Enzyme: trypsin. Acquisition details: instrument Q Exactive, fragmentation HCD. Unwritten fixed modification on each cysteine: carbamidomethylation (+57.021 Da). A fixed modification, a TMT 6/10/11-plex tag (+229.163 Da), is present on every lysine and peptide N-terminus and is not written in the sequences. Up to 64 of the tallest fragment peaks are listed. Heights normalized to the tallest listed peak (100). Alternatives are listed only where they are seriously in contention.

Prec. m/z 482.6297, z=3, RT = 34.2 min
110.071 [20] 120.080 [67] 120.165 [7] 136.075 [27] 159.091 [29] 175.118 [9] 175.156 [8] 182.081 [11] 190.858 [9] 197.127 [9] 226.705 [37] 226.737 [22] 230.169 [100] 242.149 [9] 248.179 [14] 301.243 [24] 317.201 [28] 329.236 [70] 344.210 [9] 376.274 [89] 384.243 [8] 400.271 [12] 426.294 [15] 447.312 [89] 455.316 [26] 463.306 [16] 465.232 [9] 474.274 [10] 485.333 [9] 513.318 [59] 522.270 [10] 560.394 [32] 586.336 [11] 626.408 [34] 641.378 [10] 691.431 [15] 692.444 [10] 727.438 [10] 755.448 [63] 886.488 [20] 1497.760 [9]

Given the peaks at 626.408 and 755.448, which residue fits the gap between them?
The gap comes to 129.040. The residue that fits is glutamate (E), residue mass 129.043.

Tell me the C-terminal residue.
It is lysine (K).

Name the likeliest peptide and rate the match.
SPVIEMIAK (0.99)

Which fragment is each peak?
197.13 internal PV, 230.17 tag ion, 317.20 b1, 376.27 y1, 447.31 y2, 513.32 b3, 560.39 y3, 626.41 b4, 691.43 y4, 692.44 y4 isotope, 755.45 b5, 886.49 b6

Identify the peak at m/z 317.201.
The peak at m/z 317.201 is the ion b1, which here means the first residue (S), charge 1+.

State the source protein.
Aldo-keto reductase family 4 member C11 (AKR4C11, Q9M338), residues 224 to 232 (not unique: other genes encoding it, 1).